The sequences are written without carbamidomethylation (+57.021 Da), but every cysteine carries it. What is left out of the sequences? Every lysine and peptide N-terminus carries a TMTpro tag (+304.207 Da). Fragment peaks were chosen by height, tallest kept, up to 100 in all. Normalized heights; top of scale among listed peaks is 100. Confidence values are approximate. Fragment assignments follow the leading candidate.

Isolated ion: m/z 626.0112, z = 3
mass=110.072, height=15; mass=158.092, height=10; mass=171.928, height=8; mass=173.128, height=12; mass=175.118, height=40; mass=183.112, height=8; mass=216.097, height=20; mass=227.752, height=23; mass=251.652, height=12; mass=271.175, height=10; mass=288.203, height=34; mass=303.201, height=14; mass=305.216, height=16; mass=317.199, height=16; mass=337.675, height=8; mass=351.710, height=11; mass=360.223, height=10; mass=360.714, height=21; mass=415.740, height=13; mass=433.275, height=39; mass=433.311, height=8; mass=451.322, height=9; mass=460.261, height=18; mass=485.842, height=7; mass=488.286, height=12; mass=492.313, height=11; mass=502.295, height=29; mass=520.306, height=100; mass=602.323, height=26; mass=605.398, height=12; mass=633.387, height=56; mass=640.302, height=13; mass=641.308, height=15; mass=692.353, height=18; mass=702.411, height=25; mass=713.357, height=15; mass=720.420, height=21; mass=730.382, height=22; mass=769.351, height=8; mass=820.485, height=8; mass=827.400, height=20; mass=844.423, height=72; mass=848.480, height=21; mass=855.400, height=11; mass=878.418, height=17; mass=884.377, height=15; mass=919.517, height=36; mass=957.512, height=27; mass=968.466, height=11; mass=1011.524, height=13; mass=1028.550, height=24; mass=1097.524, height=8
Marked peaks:
158.09: y(1)-NH3+
175.12: y(1)+
216.10: SQ internal
271.18: y(2)-NH3+
288.20: y(2)+
305.22: cleaved tag
433.28: b(1)+
488.29: y(4)+
492.31: a(2)+
502.30: b(2)-H2O+
520.31: b(2)+
602.32: y(5)+
605.40: a(3)+
633.39: b(3)+
702.41: b(4)-H2O+
713.36: y(6)-NH3+
720.42: b(4)+
730.38: y(6)+
820.49: a(5)+
827.40: y(7)-NH3+
844.42: y(7)+
848.48: b(5)+
919.52: b(6)+
957.51: y(8)+
1011.52: y(9)-NH3+
1028.55: y(9)+
Shortlist:
- QSLSQALNQNAELR [0.99]
PTMs: only the fixed ones
Elemental formula: C72[13C]7H135N23[15N]2O27
Error: -0.9 ppm
Explained intensity: 69%
Bonds covered: 12 of 13
Protein match: Oxysterol-binding protein-related protein 6 (OSBPL6, Q9BZF3)
Taxon: Homo sapiens
Observed mass: 1875.012 Da
Stretches of unproven order: A11-E12

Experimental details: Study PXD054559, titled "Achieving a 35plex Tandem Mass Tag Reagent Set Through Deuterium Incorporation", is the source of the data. Sample: Homo sapiens. The sample: material: cells. Peptides were generated by digestion with trypsin. Fragmented by HCD.